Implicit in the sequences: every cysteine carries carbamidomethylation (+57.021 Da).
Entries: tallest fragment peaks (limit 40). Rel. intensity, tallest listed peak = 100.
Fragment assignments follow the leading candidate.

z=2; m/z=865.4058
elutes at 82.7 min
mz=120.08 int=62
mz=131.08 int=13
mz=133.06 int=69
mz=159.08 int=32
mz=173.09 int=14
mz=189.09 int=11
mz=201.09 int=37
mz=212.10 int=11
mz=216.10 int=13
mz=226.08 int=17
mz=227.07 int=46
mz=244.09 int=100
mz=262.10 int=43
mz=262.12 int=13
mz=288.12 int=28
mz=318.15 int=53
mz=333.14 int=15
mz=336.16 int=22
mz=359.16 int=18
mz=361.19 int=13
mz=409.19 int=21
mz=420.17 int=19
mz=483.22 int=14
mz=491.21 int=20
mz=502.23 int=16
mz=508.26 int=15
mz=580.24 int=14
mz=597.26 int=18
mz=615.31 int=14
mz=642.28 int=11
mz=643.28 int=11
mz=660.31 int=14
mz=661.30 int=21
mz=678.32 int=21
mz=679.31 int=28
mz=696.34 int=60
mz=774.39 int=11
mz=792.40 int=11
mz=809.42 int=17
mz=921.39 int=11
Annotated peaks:
* 133.06 = y1
* 262.10 = y2
* 333.14 = y3
* 420.17 = y4
* 491.21 = y5
* 921.39 = y9
* 189.09 = b2
* 336.16 = b3
* 483.22 = b4
* 597.26 = b5
* 696.34 = b6
* 809.42 = b7
* 244.09 = y2-H2O
* 318.15 = b3-H2O
* 580.24 = b5-NH3
* 678.32 = b6-H2O
* 679.31 = b6-NH3
* 792.40 = b7-NH3
* 131.08 = internal-AS-CO
* 159.08 = internal-AS
* 173.09 = internal-AE-CO
* 201.09 = internal-AE
* 216.10 = internal-TN
* 262.12 = internal-FN
* 288.12 = internal-SAE
* 359.16 = internal-ASAE
* 361.19 = internal-FNV
* 409.19 = internal-FFN
* 508.26 = internal-FFNV
* 120.08 = Imm-F
Shortlist:
* STFFNVLTNSQASAEN	99%
Formula: C74H112N20O28
Theoretical neutral mass: 1728.7955 Da
Explained intensity: 83%
Protein: Obg-like ATPase 1 (OLA1, Q9NTK5)
Measured neutral mass: 1728.797 Da
Order not fixed by the main ion series: S1-T2, T8-Q11

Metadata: The sample is from Homo sapiens. Experimental condition: material: bladder tissue; method: LC-MS/MS, Q Exactive HF. Fragmentation was carried out by HCD.